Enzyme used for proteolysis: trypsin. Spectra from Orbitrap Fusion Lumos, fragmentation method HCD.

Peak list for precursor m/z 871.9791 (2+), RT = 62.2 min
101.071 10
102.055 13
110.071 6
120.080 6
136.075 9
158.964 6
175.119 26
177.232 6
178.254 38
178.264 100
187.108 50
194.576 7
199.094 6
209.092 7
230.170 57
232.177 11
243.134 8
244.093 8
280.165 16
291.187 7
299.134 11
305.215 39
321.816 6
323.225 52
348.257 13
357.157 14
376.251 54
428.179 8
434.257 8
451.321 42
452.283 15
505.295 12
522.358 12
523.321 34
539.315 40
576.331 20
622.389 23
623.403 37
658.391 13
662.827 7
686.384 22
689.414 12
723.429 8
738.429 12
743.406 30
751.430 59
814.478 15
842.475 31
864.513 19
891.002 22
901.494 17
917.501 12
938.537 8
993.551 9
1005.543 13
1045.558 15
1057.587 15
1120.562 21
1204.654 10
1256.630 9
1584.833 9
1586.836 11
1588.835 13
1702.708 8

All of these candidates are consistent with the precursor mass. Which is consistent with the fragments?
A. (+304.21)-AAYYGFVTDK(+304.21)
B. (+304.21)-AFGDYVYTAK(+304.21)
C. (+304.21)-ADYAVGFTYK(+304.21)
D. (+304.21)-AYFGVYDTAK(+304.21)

D. Number of matched b and y ions: 2 for A, 6 for B, 2 for C and 14 for D.

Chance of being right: 90%
Fragment annotation: 120.080: imm. F; 136.075: imm. Y; 305.215: cleaved tag; 348.257: a1; 376.251: b1; 451.321: y1; 522.358: y2; 539.315: b2; 623.403: y3; 658.391: a3; 686.384: b3; 738.429: y4; 743.406: b4; 814.478: a5; 842.475: b5; 901.494: y5; 1005.543: b6; 1057.587: y7; 1120.562: b7; 1204.654: y8